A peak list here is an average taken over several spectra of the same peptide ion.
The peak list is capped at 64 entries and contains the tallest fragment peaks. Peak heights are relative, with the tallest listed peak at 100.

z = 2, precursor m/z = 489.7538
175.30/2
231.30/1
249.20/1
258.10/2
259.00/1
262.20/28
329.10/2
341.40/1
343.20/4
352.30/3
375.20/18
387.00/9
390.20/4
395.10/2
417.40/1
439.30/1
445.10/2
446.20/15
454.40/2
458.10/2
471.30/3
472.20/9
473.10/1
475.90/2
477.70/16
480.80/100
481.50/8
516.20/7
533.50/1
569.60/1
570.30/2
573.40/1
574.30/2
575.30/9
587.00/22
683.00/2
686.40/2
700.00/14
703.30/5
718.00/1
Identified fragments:
262.20 y2
375.20 y3
446.20 y4
575.30 y5
703.30 y6
352.30 y6²⁺
343.20 y6-H2O²⁺
258.10 b2-H2O
387.00 b3-NH3
516.20 b4-NH3
480.80 precursor-H2O²⁺
Suggested sequence: QFQEALSR
Reliability: 0.99
Chemical formula: C42H67N13O14
Calculated monoisotopic mass: 977.4930 Da
Bond coverage: 5 of 7
Species: Escherichia coli
Residues whose order the peaks leave open: Q1-F2, S7-R8

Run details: The specimen is from Escherichia coli. Fragmentation | CID. Fragment masses are of low resolution, good to about 0.5 m/z.